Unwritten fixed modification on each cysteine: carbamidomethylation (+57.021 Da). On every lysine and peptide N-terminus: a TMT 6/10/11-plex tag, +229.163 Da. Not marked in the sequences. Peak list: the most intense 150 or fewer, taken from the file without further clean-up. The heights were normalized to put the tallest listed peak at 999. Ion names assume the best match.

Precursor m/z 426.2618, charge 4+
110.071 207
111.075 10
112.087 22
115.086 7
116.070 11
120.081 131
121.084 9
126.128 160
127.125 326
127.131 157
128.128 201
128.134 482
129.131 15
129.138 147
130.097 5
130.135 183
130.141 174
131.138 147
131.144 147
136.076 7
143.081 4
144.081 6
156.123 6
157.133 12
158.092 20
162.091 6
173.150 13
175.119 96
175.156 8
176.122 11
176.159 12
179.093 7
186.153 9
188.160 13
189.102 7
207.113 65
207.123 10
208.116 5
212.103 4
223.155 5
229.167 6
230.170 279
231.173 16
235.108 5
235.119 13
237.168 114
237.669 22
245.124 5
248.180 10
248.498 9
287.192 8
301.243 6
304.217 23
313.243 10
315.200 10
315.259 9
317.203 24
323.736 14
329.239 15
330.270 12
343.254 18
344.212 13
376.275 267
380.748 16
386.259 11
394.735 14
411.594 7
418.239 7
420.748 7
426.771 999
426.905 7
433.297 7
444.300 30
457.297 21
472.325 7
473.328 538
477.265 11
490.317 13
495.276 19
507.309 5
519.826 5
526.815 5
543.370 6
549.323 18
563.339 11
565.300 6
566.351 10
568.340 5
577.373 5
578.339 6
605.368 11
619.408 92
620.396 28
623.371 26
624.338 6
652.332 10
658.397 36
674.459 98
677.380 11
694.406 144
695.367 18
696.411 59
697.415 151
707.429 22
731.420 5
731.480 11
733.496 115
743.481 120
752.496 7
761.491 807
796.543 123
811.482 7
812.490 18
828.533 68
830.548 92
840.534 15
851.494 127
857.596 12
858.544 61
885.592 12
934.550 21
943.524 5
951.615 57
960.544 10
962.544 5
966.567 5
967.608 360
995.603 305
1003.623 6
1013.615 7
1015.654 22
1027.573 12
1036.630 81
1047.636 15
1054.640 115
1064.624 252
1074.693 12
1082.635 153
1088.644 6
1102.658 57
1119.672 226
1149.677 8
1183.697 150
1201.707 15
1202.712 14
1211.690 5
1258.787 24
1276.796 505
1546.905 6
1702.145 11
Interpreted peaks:
y1 +K	376.275
y2 +P	473.328
y2²⁺	237.168
y3 +F	620.396
y4 +S	707.429
b1 +S	317.203
b2 +K	674.459
b3 +S	761.491
b4 +P	858.544
b5 +H	995.603
b6 +S	1082.635
b3-H2O	743.481
b4-H2O	840.534
b6-H2O	1064.624
b7-H2O	1211.690
a3	733.496
a4	830.548
a5	967.608
a6	1054.640
internal-SF-CO	207.113
internal-PH-CO	207.123
internal-SF	235.108
internal-PH	235.119
Imm-H	110.071
Imm-F	120.081
intact tag	230.170
tag reporter	126.128
tag reporter	127.125
tag reporter	127.131
tag reporter	128.128
tag reporter	128.134
tag reporter	129.131
tag reporter	129.138
tag reporter	130.135
tag reporter	130.141
tag reporter	131.138
tag reporter	131.144
Imm-H isotope	111.075
Imm-F isotope	121.084
internal-SF-CO isotope	208.116
intact tag isotope	231.173
y2²⁺ isotope	237.669
ID: SKSPHSFPK
How sure: 99%
Chemical formula: C70[13C]12H131N16[15N]3O19
Intensity explained: 62%
Bond coverage: 8 of 8
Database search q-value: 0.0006
Protein match: Polypeptide N-acetylgalactosaminyltransferase 3 (GALNT3, Q14435)
Taxon: Homo sapiens
Observed mass: 1701.018 Da
Residues the ladder does not order: none

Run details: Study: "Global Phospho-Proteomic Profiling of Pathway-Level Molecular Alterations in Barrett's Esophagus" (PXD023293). The sample derives from Homo sapiens. Sample details: material: esophageal biopsy; multiplexed: Barrett's esophagus, paired adjacent normal and non-Barrett's control biopsies. Digestion protease: trypsin. These spectra were measured on Q Exactive HF-X. The peak lists were processed by MaxQuant, which moves fragments of known charge to their 1+ m/z.